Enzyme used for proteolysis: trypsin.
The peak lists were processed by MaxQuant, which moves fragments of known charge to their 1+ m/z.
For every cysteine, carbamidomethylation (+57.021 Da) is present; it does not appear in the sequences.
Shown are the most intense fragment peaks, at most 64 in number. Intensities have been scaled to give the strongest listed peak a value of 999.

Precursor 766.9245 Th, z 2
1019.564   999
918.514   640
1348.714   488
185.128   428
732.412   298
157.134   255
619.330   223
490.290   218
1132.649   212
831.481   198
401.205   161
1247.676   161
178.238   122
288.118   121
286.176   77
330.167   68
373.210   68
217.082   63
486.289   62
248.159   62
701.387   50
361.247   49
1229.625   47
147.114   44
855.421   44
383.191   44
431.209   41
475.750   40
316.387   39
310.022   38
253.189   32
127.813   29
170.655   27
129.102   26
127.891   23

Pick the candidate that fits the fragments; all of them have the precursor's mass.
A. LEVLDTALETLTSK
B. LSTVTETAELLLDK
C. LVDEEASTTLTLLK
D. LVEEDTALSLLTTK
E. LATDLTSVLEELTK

Choice E, LATDLTSVLEELTK. Number of matched b and y ions: 1 for A, 1 for B, 1 for C, 2 for D and 15 for E.

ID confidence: 0.99
Annotation: y1 at 147.11, y2 at 248.16, y3 at 361.25, y4 at 490.29, y5 at 619.33, y6 at 732.41, y7 at 831.48, y8 at 918.51, y9 at 1019.56, y10 at 1132.65, y11 at 1247.68, y12 at 1348.71, b2 at 185.13, b3 at 286.18, b4 at 401.21, y1-H2O at 129.10, y13-H2O^2 at 701.39, b4-H2O at 383.19, a2 at 157.13, a4 at 373.21, int. TD at 217.08, int. ATD at 288.12, int. TDL at 330.17